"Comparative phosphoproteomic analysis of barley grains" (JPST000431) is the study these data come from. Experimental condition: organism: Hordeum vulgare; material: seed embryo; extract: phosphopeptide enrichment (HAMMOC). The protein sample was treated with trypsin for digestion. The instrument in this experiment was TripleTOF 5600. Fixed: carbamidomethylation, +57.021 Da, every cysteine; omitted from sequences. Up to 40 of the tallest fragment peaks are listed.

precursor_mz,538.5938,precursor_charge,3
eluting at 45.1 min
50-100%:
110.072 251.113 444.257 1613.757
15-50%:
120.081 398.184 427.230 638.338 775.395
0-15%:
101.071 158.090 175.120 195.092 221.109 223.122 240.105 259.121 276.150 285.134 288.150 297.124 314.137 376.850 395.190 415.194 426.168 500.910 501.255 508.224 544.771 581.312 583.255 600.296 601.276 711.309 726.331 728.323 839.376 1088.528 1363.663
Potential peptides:
#1 (+42.01)-AHFQGQQHGHPATR - 0.99
Formula: C69H100N26O20 | Precursor mass error: -0.7 ppm | Intensity explained: 79%
Fragment matches:
- 101.071: imm Q
- 110.072: imm H
- 120.081: imm F
- 158.090: y_1-17
- 175.120: y_1
- 223.122: a_2
- 251.113: b_2
- 285.134: internal HF
- 398.184: b_3
- 427.230: y_4-17
- 444.257: y_4
- 500.910: y_13^3
- 508.224: b_4-18
- 544.771: y_10^2
- 581.312: y_5
- 583.255: b_5
- 600.296: y_11-17^2
- 638.338: y_6
- 711.309: b_6
- 775.395: y_7
- 839.376: b_7
- 1088.528: y_10
- 1363.663: y_12
- 1613.757: p